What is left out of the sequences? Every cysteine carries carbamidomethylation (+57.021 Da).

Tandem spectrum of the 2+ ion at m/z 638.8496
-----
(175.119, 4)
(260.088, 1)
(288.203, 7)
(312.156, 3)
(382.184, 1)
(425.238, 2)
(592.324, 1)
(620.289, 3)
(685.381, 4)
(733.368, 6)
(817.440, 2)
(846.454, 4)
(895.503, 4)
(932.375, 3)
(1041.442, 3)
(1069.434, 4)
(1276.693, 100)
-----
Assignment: [Gln->pyro-Glu]-QNRPIPQWVR (prob. 90%)
Chemical formula: C58H89N19O14
Calculated mass: 1275.6836 Da
Bonds covered: 4 of 9
From protein: Large ribosomal subunit protein eL39 (RpL39, Q962S4)
Precursor neutral mass: 1275.685 Da
Marked peaks: y1 175.119 | y5 685.381 | y7 895.503 | b3 382.184 | b5 592.324 | b7 817.440 | precursor 1276.693

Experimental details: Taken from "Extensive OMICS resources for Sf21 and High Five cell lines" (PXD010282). Species in the dataset: Spodoptera frugiperda and Trichoplusia ni. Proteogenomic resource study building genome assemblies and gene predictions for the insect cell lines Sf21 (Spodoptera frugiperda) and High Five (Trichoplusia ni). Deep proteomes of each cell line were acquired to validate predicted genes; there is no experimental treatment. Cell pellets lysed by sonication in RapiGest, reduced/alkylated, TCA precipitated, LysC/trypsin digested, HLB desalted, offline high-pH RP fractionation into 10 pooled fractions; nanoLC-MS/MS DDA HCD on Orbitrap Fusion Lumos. Conditions of this sample: strain: High Five; material: cells; extract: tryptic peptides, high pH reversed-phase prefractionated; method: MaxQuant Andromeda peak list, HCD FTMS. The sample was digested using trypsin. Multiply charged fragments may be listed at their singly charged m/z, since the data were charge-deconvoluted.